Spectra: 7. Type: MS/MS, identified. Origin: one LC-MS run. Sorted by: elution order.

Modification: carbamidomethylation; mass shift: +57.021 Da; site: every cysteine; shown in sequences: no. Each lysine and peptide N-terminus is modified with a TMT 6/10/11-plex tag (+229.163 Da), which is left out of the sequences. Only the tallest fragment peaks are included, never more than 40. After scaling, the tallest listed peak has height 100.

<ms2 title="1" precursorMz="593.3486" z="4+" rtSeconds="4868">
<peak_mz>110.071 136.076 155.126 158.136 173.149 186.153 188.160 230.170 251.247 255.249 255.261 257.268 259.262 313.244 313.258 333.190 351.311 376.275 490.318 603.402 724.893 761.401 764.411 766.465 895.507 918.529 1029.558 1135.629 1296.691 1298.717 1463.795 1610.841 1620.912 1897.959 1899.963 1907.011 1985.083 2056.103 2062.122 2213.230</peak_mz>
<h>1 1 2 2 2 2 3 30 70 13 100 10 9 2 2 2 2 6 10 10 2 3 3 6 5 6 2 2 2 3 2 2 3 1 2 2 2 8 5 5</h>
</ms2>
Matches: {"SKEDAEKEYINK": "fairly high"}
Explained intensity: 22%
Ions assigned:
136.076 Y immonium
230.170 whole tag
376.275 y1+
490.318 y2+
603.402 y3+
766.465 y4+
895.507 y5+
918.529 b4+

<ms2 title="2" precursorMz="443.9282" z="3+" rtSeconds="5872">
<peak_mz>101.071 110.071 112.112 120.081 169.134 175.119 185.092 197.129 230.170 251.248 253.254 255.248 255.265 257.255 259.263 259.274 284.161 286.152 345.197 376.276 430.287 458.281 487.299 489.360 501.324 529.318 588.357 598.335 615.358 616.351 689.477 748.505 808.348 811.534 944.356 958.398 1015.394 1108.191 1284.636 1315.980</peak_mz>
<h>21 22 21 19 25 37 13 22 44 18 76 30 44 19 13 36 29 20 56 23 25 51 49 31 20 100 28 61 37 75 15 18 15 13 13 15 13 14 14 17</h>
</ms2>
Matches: {"DLASVQALQR": "high"}
Explained intensity: 52%
From protein: Spectrin alpha (MGAL_10B045158, A0A8B6D810)
Ions assigned:
101.071 Q immonium
175.119 y1+
230.170 whole tag
286.152 y2-NH3+
345.197 b1+
430.287 a2+
458.281 b2+
487.299 y4+
501.324 a3+
529.318 b3+
588.357 a4+
598.335 b4-H2O+
615.358 y5+
616.351 b4+

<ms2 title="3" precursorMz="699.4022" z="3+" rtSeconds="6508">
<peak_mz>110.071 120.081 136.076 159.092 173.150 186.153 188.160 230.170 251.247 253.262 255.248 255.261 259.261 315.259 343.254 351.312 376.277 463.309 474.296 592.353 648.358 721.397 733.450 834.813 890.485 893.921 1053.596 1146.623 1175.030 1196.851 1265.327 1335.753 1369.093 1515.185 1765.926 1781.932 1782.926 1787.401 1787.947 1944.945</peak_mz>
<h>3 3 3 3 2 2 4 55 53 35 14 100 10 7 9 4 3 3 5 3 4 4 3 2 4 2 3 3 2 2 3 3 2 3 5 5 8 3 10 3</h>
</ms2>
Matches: {"IMSSLEQKEESK": "fairly high"}
Explained intensity: 25%
From protein: 14-3-3 protein epsilon (MGAL_10B038779, A0A8B6GKK5)
Ions assigned:
230.170 whole tag
315.259 a1+
343.254 b1+
376.277 y1+
463.309 y2+
474.296 b2+
592.353 y3+
648.358 b4+
721.397 y4+
890.485 b6+
1335.753 y7+

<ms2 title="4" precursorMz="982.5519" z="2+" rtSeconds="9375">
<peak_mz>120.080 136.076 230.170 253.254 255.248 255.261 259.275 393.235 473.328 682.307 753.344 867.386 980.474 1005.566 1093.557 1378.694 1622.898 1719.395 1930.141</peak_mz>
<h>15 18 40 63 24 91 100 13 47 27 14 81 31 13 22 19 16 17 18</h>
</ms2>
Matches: {"YCEANLLLGDIPK": "high"}
Explained intensity: 47%
From protein: Pyruvate carboxylase (MGAL_10B041924, A0A8B6G4G5)
Ions assigned:
136.076 Y immonium
230.170 whole tag
393.235 b1+
473.328 y2+
682.307 b3+
753.344 b4+
867.386 b5+
980.474 b6+
1093.557 b7+
1378.694 b10+

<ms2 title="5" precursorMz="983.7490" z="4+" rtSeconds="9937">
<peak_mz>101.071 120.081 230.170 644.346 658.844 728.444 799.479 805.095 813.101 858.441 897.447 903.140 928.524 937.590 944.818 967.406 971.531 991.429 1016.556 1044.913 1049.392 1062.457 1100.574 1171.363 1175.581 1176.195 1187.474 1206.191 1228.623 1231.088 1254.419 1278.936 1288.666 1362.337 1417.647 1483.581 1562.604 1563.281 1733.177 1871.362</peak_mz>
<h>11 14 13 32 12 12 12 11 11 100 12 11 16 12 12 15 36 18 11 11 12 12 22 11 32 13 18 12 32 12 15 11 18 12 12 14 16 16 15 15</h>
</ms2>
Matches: {"LADDVDLEQVASETHGHVGADLAALCSEAALQQIR": "fairly high"}
Explained intensity: 50%
From protein: Transitional endoplasmic reticulum ATPase (MGAL_10B073396, A0A8B6DJV9)
Ions assigned:
101.071 Q immonium
230.170 whole tag
644.346 b4+
728.444 y6+
799.479 y7+
858.441 b6+
928.524 y8+
944.818 y27+++
971.531 b7+
1100.574 b8+
1175.581 y10+
1228.623 b9+
1288.666 y11+

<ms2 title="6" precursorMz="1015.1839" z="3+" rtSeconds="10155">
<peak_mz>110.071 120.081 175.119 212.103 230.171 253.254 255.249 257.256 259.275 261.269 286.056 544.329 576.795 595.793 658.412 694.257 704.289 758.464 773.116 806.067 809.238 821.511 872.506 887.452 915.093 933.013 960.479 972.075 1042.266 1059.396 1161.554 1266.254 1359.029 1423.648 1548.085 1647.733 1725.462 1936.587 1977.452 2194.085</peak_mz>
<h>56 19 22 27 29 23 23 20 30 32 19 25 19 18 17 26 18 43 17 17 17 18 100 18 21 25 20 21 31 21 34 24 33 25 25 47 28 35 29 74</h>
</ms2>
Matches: {"IGGSLTNPNTLVSHFDSINDEEWLR": "fairly high"}
Explained intensity: 35%
Ions assigned:
110.071 H immonium
120.081 F immonium
175.119 y1+
230.171 whole tag
544.329 b4+
758.464 b6+
872.506 b7+
1161.554 y9+
1423.648 y11+
1647.733 y13+

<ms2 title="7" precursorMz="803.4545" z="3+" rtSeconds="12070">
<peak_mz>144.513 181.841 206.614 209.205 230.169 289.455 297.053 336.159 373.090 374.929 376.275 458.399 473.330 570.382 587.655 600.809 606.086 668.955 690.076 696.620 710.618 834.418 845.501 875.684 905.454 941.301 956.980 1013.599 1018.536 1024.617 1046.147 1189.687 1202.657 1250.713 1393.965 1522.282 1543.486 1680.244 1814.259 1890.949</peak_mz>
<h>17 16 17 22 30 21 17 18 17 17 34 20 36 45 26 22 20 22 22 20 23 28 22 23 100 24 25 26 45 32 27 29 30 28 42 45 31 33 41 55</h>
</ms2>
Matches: {"NVFDEAILAALEPPEPPK": "fairly high"}
Explained intensity: 30%
From protein: Cell division control protein 42 (MGAL_10B017043, A0A8B6BFM8)
Ions assigned:
230.169 whole tag
376.275 y1+
473.330 y2+
570.382 y3+
834.418 b5+
905.454 b6+
1018.536 b7+
1202.657 b9+

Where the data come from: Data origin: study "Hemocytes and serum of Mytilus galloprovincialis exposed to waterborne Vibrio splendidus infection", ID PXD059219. The sample comes from Mytilus galloprovincialis. Mediterranean mussels were challenged with waterborne Vibrio splendidus for 24 hours and hemolymph proteomes were compared with unchallenged controls. Hemocytes and serum were analysed separately, each as a TMT 10-plex of 5 control and 5 infected pools, fractionated into 8 high-pH fractions. The proteins underwent trypsin digestion. Spectra from LTQ Orbitrap Elite.